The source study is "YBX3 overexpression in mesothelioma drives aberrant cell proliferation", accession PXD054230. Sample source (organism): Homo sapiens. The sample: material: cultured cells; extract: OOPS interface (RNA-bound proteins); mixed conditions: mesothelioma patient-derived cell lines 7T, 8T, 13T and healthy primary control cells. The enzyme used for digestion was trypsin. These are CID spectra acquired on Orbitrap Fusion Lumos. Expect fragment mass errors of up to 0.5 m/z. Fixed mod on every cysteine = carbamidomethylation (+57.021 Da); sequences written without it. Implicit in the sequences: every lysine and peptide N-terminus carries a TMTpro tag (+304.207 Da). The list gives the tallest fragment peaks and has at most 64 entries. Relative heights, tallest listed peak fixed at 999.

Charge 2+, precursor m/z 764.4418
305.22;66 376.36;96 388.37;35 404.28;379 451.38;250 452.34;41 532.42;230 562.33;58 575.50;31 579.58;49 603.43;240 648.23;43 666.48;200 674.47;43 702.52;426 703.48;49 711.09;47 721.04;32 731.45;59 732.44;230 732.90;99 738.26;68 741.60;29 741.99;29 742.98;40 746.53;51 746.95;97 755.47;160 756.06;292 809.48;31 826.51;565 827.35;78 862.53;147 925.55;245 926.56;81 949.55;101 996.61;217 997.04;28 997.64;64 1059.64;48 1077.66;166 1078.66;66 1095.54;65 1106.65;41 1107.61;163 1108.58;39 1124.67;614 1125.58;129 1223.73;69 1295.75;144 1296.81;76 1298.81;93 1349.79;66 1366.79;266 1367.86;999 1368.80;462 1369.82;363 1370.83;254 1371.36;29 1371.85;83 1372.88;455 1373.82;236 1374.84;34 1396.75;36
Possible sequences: {"VQAVCSQK": "99%"}
Molecular formula: C53[13C]14H116N14[15N]4O19S; Precursor error: -3.0 ppm; Intensity explained: 50%; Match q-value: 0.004; Protein match: Ribonuclease pancreatic (RNASE1, P61823); Taxon: Bos taurus; Precursor neutral mass: 1526.869 Da; Stretches of unproven order: none
Labelled peaks:
| m/z | ion |
|---|---|
| 376.36 | a(1) |
| 404.28 | b(1) |
| 451.38 | y(1) |
| 452.34 | y(1) M+1 |
| 532.42 | b(2) |
| 562.33 | y(2)-NH3 |
| 575.50 | a(3) |
| 579.58 | y(2) |
| 603.43 | b(3) |
| 666.48 | y(3) |
| 674.47 | a(4) |
| 702.52 | b(4) |
| 703.48 | b(4) M+1 |
| 755.47 | parent-H2O^2 |
| 809.48 | y(4)-NH3 |
| 826.51 | y(4) |
| 827.35 | y(4) M+1 |
| 862.53 | b(5) |
| 925.55 | y(5) |
| 926.56 | y(5) M+1 |
| 949.55 | b(6) |
| 996.61 | y(6) |
| 1059.64 | b(7)-H2O |
| 1077.66 | b(7) |
| 1078.66 | b(7) M+1 |
| 1106.65 | y(7)-H2O |
| 1107.61 | y(7)-NH3 |
| 1108.58 | y(7)-NH3 M+1 |
| 1124.67 | y(7) |
| 1125.58 | y(7) M+1 |